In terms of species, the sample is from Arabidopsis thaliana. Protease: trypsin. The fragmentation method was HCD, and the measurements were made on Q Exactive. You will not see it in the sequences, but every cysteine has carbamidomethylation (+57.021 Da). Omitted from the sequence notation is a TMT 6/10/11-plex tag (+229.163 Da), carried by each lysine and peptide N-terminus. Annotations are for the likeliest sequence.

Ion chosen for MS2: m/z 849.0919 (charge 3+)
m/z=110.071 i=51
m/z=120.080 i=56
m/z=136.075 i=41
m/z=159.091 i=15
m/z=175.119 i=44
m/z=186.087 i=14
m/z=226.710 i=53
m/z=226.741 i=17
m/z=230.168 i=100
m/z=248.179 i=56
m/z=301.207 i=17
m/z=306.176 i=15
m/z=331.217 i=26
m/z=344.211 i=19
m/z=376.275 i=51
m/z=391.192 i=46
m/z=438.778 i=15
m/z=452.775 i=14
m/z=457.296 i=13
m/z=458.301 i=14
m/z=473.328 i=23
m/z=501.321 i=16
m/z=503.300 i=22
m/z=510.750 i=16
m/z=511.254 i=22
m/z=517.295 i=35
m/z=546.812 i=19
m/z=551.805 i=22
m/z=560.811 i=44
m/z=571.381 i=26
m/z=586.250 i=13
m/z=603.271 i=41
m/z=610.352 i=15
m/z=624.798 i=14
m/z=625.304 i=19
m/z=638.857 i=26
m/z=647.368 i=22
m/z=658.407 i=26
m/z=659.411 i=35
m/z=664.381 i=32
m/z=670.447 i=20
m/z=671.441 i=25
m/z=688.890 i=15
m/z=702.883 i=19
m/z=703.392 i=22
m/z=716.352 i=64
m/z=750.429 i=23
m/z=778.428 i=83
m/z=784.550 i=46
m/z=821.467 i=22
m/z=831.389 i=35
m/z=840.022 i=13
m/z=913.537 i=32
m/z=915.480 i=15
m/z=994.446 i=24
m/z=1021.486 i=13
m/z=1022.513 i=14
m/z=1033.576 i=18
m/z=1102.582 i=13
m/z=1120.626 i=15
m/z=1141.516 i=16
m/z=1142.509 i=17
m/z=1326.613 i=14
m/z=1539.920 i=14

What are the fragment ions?
175.119 -> y1, 391.192 -> y3, 603.271 -> y5, 716.352 -> y6, 831.389 -> y7, 994.446 -> y8, 1141.516 -> y9, 1326.613 -> y11, 452.775 -> b5^2, 1033.576 -> b6, 517.295 -> b6^2, 1120.626 -> b7, 560.811 -> b7^2, 610.352 -> b8^2, 638.857 -> b9^2, 702.883 -> b10^2, 915.480 -> b13^2, 586.250 -> y5-NH3, 551.805 -> b7-H2O^2, 120.080 -> imm F, 136.075 -> imm Y, 230.168 -> tag ion, 703.392 -> b10^2 13C, 1142.509 -> y9 13C

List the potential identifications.
RLEYLESVGQFYDLPDSER 0.99

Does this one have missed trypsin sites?
Missed cleavages: 1; C-terminal to R1.

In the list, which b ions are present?
b5, b6, b7, b8, b9, b10 and b13.